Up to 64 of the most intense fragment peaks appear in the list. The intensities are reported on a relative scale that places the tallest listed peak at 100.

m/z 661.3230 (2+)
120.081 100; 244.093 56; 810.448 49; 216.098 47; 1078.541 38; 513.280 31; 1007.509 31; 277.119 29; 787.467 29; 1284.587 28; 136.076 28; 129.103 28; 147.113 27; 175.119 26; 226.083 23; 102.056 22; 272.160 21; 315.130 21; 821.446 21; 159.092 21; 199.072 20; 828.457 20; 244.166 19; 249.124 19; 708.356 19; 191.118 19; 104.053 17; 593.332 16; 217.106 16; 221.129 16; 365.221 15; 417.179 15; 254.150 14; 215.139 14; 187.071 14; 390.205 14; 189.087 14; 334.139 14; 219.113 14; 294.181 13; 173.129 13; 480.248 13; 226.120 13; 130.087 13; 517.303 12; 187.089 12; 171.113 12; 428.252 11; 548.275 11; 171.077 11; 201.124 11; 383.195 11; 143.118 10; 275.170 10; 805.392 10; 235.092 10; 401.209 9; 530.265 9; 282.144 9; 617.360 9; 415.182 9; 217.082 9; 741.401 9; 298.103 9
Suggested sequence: NEAGEIDLDAFK - 99%
Mods: none | Elemental formula: C57H88N14O22 | Calculated mass: 1320.6198 Da | Cleavages seen: 9 of 11 | Protein: RNA helicase (SMACR_04342, A0A8S9A3V3) | Residues: 576-587 | Stretches of unproven order: N1-E2, G4-E5
Fragment assignments:
* 102.056 = imm(E)
* 120.081 = imm(F)
* 129.103 = y1-H2O
* 130.087 = y1-NH3
* 147.113 = y1
* 216.098 = a2
* 226.083 = b2-H2O
* 244.093 = b2
* 294.181 = y2
* 298.103 = b3-NH3
* 315.130 = b3
* 334.139 = int DAF
* 365.221 = y3
* 415.182 = int GEID
* 480.248 = y4
* 593.332 = y5
* 708.356 = y6
* 821.446 = y7
* 1007.509 = y9
* 1078.541 = y10

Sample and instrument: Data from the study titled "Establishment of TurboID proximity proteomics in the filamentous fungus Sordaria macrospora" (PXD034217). In terms of species, the sample is from Sordaria macrospora. Sample conditions: material: mycelium; medium: Sordaria Westergaard's medium with 50 nM biotin and 40 mg/L arginine; time: 4 days growth; treatment: biotin boost 10 µM, 30 min; extract: biotin affinity purification (Strep-Tactin). Proteins were cut into peptides with trypsin. Measured on Q Exactive HF. Processing: isotope clusters collapsed and converted to charge 1; other peaks left as measured.